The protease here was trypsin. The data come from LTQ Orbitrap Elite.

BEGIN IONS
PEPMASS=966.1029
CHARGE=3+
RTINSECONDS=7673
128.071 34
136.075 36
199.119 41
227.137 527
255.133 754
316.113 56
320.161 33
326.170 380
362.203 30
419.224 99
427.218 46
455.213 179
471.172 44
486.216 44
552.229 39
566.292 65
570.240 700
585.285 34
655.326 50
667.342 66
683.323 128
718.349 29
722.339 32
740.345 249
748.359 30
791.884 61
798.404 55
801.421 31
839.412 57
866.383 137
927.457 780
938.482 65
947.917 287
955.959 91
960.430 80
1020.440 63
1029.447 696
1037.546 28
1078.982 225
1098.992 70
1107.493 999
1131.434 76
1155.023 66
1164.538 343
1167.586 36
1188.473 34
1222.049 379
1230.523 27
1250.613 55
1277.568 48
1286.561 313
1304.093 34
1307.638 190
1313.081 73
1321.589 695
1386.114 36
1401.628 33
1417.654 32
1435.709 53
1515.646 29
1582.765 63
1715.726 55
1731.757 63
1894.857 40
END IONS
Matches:
1) (+26.02)-VEAEDLGVYYC(+45.99)FQGSHVPYTFGGGTK [90%]
Modifications: an acetaldehyde adduct on the N-terminus and methylthio (MMTS) blocking on C11 | Theoretical neutral mass: 2895.2884 Da | Mass error: -0.5 ppm | Bond coverage: 19 of 25 | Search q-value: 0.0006 | Residues the ladder does not order: S15-V17, P18-Y19, G23-K26
Interpreted peaks:
  136.075 immonium Y
  227.137 a_2
  255.133 b_2
  316.113 internal AED
  320.161 internal GVY
  326.170 b_3
  362.203 y_4
  419.224 y_5
  427.218 a_4
  455.213 b_4
  552.229 b_5-H2O
  566.292 y_6
  570.240 b_5
  655.326 a_6
  667.342 y_7
  683.323 b_6
  718.349 y_14++
  722.339 b_7-H2O
  740.345 b_7
  791.884 y_15++
  839.412 b_8
  866.383 y_16++
  927.457 y_9
  947.917 y_17++
  960.430 precursor-NH3+++
  1020.440 y_18-H2O++
  1029.447 y_18++
  1078.982 y_19++
  1107.493 y_20++
  1155.023 y_21-H2O++
  1250.613 y_12
  1307.638 y_13
  1313.081 y_24-NH3++
  1321.589 y_24++
  1386.114 y_25++
  1582.765 y_15
  1731.757 y_16